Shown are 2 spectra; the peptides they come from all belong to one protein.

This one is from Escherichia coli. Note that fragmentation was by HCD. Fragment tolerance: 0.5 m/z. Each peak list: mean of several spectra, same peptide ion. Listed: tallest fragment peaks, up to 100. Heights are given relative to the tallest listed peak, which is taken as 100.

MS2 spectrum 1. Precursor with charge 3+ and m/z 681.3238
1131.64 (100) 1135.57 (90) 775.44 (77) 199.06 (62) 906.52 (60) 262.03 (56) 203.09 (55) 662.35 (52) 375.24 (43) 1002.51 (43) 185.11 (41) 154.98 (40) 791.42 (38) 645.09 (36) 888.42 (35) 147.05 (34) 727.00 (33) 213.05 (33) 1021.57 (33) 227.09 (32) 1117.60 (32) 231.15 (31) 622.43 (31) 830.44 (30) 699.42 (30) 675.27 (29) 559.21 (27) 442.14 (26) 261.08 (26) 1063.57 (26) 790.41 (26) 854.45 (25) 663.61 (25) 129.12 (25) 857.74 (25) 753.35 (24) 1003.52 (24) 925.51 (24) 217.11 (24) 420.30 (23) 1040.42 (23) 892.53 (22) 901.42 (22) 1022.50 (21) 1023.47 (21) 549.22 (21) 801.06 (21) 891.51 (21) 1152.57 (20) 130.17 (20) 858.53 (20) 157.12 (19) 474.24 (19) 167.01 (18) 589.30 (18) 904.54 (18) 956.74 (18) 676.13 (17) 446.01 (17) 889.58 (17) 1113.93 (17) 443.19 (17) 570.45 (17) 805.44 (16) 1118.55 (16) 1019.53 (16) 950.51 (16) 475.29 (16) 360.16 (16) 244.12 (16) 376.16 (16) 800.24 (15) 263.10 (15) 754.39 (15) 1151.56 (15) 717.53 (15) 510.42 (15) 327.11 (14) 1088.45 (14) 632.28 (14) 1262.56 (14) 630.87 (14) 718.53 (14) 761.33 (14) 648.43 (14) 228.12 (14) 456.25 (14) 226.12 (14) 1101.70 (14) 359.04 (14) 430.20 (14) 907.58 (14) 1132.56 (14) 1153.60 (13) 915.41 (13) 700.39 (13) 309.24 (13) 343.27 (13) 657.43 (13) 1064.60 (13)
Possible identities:
1) KQVIDDMATDATMFDVNK, firm, 99%
What each peak is: y1-H2O or b2 2+ 129.12, y1 147.05, y2-NH3 244.12, y2 261.08, y3-NH3 343.27, y3 360.16, y4 475.29, b10 2+ 559.21, y5 622.43, b6 699.42, b6 isotope 700.39, y6 753.35, y6 isotope 754.39, b14-H2O 2+ 775.44, b7 830.44, y7 854.45, b16 2+ 891.51, b8 901.42, y8 925.51, b9 1002.51, b9 isotope 1003.52, y9 1040.42, b10 1117.60, b10 isotope 1118.55

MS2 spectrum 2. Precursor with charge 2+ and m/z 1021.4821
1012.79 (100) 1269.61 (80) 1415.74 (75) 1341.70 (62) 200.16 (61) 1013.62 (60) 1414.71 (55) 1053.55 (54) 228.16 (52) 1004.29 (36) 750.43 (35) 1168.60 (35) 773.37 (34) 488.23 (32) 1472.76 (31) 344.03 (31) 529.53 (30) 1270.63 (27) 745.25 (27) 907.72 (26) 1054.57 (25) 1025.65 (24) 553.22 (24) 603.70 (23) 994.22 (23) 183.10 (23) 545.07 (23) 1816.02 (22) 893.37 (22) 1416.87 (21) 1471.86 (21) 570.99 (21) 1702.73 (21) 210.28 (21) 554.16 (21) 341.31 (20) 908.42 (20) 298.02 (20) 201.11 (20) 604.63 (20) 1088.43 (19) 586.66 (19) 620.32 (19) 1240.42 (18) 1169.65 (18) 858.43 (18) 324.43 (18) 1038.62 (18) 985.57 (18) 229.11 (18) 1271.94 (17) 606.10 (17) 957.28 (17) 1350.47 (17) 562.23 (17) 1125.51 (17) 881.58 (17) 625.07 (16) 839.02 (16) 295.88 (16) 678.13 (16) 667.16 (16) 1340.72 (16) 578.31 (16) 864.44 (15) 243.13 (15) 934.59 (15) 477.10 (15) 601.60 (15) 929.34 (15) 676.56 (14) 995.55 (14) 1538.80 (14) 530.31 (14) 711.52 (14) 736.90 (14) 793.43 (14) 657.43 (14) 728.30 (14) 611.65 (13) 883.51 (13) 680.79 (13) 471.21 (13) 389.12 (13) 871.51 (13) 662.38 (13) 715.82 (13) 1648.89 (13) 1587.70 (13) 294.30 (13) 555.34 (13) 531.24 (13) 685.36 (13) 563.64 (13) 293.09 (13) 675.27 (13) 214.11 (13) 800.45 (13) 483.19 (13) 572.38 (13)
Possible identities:
1) QVIDDMATDATMFDVNKK, firm, 99%
What each peak is: a2 200.16, b2 228.16, b3 341.31, y3 389.12, y4 488.23, b5-H2O 553.22, b6-NH3 685.36, y6 750.43, b7 773.37, y7-NH3 864.44, y7 881.58, p-H2O 2+ 1012.79, y9 1053.55, y9 isotope 1054.57, y10 1168.60, y10 isotope 1169.65, y11 1269.61, y11 isotope 1270.63, y12 1340.72

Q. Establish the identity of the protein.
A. Uncharacterized lipoprotein YdcL (ydcL, P64451).

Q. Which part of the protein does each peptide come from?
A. KQVIDDMATDATMFDVNK (204-221), QVIDDMATDATMFDVNKK (205-222).

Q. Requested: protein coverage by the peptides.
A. Covered: 19 of 222 residues = 9%.